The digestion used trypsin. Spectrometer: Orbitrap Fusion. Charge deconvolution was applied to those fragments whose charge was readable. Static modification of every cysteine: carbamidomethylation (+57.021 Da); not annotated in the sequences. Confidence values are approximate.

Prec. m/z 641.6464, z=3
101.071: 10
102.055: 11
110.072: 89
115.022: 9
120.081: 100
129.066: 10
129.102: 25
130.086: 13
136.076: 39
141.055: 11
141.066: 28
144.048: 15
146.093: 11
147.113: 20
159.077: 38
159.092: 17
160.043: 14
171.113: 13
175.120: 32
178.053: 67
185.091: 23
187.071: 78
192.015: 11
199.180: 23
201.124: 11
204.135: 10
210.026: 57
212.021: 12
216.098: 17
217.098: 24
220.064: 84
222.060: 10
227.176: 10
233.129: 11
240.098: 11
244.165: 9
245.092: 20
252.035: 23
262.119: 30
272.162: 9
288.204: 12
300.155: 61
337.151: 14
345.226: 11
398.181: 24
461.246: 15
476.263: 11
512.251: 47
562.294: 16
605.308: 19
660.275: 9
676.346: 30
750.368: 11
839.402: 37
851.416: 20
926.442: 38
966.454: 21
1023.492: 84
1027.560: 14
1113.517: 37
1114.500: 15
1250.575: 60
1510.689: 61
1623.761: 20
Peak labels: 101.071 Q immonium, 102.055 E immonium, 110.072 H immonium, 120.081 F immonium, 136.076 Y immonium, 159.077 a2, 175.120 y1, 187.071 b2, 199.180 int(IL-CO), 227.176 int(IL), 272.162 a3, 300.155 b3, 398.181 int(PYH), 461.246 y4, 562.294 y5, 660.275 int(PYHFD), 750.368 y7, 851.416 y8, 966.454 y9, 1113.517 y10, 1250.575 y11, 1510.689 y13, 1623.761 y14
Sequence: GEILPYHFDTSTTSAQR (confidence 99%)
Mods: none; Calculated mass: 1921.9170 Da; Precursor mass error: +0.2 ppm; Bonds covered: 11 of 16; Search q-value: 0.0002; Stretches of unproven order: G1-E2, P5-Y6, S11-T12, S14-Q16